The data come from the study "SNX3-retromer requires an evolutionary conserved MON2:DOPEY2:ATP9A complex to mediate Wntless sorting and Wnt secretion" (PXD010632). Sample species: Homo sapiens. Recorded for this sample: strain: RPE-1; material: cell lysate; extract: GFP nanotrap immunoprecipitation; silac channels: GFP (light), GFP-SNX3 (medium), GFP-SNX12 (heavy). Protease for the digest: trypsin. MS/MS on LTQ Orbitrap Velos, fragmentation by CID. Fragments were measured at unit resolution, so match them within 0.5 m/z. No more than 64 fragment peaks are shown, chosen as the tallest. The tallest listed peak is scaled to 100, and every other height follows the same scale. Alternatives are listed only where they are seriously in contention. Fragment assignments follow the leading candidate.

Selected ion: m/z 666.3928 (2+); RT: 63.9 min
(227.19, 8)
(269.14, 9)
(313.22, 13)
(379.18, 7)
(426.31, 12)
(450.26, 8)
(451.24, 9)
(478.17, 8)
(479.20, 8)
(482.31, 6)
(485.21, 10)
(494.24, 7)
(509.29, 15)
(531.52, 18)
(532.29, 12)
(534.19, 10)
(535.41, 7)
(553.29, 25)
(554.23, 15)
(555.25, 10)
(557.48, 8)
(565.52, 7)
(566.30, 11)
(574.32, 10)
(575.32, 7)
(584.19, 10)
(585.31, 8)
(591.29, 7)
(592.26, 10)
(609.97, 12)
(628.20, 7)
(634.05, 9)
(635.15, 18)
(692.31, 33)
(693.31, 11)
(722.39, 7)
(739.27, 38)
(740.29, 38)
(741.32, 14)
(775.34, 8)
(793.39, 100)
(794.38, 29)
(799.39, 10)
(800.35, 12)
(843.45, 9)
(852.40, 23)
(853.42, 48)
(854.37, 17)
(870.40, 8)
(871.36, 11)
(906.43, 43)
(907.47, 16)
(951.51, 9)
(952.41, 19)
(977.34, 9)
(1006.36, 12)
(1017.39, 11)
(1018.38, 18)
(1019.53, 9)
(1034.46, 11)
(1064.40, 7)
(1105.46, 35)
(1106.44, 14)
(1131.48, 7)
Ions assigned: 227.19 is b2; 426.31 is b4; 534.19 is y4; 553.29 is y10^2+; 609.97 is y11^2+; 635.15 is y5; 692.31 is y6; 693.31 is y6 iso1; 775.34 is y7-H2O; 793.39 is y7; 794.38 is y7 iso1; 906.43 is y8; 907.47 is y8 iso1; 1017.39 is y9-NH3; 1034.46 is y9; 1064.40 is b10; 1105.46 is y10; 1106.44 is y10 iso1
Hits: {"ILAQITGTEHLK[+8.0142]": "99%"}
Modifications: a heavy SILAC label on K12; Formula: C53[13C]6H102N14[15N]2O18; Precursor mass error: +0.8 ppm; Intensity explained: 41%; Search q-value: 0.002; Protein's organism: Homo sapiens; Precursor neutral mass: 1330.771 Da; Order taken from the database: E9-H10, L11-K12